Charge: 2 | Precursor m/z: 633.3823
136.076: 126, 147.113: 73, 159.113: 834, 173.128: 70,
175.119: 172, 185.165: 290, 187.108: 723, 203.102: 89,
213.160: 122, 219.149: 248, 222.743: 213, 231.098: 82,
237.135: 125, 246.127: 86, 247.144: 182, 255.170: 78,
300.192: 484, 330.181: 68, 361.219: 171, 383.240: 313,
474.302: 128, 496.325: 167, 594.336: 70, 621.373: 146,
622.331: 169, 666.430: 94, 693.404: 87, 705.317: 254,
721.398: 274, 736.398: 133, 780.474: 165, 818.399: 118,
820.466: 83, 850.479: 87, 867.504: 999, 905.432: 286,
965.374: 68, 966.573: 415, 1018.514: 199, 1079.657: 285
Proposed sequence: SVLVSNGLLHVK - 99%
Mods: none; Monoisotopic mass: 1264.7503 Da; Precursor error: -0.2 ppm; Cleavages seen: 8 of 11; Protein match: inositol-phosphate phosphatase (KK1_031050, A0A151RXN9); Residues: 201-212
Fragment matches: y1 at 147.113 | y3 at 383.240 | y4 at 496.325 | y6 at 666.430 | y7 at 780.474 | y8 at 867.504 | y9 at 966.573 | y10 at 1079.657 | b2 at 187.108 | b3 at 300.192 | y8-NH3 at 850.479 | a2 at 159.113 | int(VL-CO) at 185.165 | int(VL) at 213.160 | int(HV) at 237.135

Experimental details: The analysed material came from Cajanus cajan. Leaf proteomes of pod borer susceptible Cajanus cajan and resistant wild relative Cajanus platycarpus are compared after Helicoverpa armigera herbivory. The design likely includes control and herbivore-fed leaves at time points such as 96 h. Conditions of this sample: material: leaf. Proteins were digested with trypsin. Recorded on Q Exactive HF.